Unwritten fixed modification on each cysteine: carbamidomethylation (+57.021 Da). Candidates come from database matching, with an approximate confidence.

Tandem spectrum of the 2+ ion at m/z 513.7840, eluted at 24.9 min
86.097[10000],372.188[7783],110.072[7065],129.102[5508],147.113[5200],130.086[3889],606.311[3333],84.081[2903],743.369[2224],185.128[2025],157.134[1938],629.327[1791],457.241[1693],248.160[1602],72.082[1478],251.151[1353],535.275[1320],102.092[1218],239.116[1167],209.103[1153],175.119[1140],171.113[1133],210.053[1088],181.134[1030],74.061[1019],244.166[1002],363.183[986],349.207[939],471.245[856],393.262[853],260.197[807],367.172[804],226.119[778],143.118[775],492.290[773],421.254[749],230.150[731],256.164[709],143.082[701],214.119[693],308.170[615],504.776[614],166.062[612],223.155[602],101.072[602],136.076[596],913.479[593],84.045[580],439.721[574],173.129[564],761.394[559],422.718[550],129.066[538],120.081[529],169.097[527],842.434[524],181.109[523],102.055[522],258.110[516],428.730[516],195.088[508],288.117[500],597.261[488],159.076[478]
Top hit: LGIHAGETTK [0.99]
Monoisotopic mass: 1025.5506 Da | Mass error: +2.8 ppm | Explained intensity: 74% | Cleavages seen: 8 of 9 | Order taken from the database: G6-E7
Ions assigned: y1 at 147.113, y2 at 248.160, y3 at 349.207, y5 at 535.275, y6 at 606.311, y7 at 743.369, y7++ at 372.188, y8++ at 428.730, y9 at 913.479, y9++ at 457.241, b2 at 171.113, b4 at 421.254, b5 at 492.290, y1-H2O at 129.102, y1-NH3 at 130.086, y2-H2O at 230.150, y7-H2O++ at 363.183, b8-H2O at 761.394, a2 at 143.118, a4 at 393.262, prec-H2O++ at 504.776, AG-CO internal at 101.072, AG internal at 129.066, HA-CO internal at 181.109, HA internal at 209.103, IH-CO internal at 223.155, IH internal at 251.151, AGE internal at 258.110, GET internal at 288.117, GIH internal at 308.170, Imm-T at 74.061, Imm-E-H2O at 84.045, Imm-K-NH3 at 84.081, Imm-L/I at 86.097, Imm-E at 102.055, Imm-H at 110.072

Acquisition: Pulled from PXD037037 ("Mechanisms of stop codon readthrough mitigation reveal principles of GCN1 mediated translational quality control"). The study's record names Caenorhabditis elegans and Homo sapiens. Proteolysis was carried out with trypsin. MS/MS on Q Exactive HF, fragmentation by HCD.